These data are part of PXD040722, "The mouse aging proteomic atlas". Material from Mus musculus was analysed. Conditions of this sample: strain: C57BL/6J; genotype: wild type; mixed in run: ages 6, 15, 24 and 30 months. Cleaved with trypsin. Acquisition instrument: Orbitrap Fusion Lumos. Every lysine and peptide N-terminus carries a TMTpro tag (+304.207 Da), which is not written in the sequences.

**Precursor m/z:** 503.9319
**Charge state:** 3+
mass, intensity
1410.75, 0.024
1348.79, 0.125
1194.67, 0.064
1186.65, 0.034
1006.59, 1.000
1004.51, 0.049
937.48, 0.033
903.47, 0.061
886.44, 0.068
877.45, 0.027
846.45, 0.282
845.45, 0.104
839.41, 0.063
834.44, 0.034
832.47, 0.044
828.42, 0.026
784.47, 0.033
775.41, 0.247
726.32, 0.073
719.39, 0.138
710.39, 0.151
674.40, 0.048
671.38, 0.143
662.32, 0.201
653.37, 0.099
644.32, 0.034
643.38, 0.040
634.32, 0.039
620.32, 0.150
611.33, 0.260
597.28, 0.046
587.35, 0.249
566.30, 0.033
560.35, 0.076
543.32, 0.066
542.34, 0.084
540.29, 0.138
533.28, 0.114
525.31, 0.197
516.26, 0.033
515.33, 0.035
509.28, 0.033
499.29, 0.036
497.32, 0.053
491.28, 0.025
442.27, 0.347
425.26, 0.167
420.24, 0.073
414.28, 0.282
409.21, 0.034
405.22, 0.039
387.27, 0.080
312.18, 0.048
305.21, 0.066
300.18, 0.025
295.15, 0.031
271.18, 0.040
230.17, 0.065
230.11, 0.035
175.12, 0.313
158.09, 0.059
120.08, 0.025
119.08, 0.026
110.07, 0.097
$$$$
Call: HTQLEQM(ox)FR
Estimated probability: 0.99
Modifications: oxidation on M7; Theoretical neutral mass: 1508.7730 Da; Precursor mass error: +0.6 ppm; Explained intensity: 40%; From protein: Ribosome maturation protein SBDS (Sbds, P70122); Residues the ladder does not order: Q6-F8
What each peak is: 110.07 = H immonium, 120.08 = F immonium, 158.09 = y1-NH3, 175.12 = y1, 305.21 = tag ion, 405.22 = y3-CH4SO, 414.28 = a1, 442.27 = b1, 515.33 = a2, 525.31 = b2-H2O, 533.28 = y4-CH4SO, 543.32 = b2, 597.28 = y4, 643.38 = a3, 653.37 = b3-H2O, 662.32 = y5-CH4SO, 671.38 = b3, 726.32 = y5, 775.41 = y6-CH4SO, 784.47 = b4, 839.41 = y6, 903.47 = y7-CH4SO, 1004.51 = y8-CH4SO